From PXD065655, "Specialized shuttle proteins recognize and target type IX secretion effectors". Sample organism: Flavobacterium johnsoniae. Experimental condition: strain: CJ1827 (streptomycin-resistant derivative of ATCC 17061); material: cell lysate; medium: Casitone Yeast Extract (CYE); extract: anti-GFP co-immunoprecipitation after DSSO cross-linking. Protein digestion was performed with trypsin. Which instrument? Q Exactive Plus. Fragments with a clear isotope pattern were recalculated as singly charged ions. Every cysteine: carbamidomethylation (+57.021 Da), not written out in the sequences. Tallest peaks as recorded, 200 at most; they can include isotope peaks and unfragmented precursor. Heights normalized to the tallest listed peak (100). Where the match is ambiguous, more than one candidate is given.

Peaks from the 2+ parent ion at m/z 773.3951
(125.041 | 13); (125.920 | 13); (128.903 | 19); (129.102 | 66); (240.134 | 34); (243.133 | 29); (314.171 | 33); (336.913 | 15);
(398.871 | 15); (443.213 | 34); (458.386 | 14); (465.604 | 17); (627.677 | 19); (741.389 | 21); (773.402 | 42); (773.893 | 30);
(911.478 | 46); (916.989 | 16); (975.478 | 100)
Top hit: LEAEKPIIDEM[Oxidation]NK
Confidence in the match: probable
Other possibilities: none
Modifications: oxidation on M11 | Chemical formula: C66H112N16O24S | Explained intensity: 53% | Measured neutral mass: 1544.776 Da | Order not shown by the fragments: L1-E2, P6-K13
Assignments: 129.102: y1-H2O, 243.133: b2, 314.171: b3, 443.213: b4, 911.478: y8-CH4SO, 975.478: y8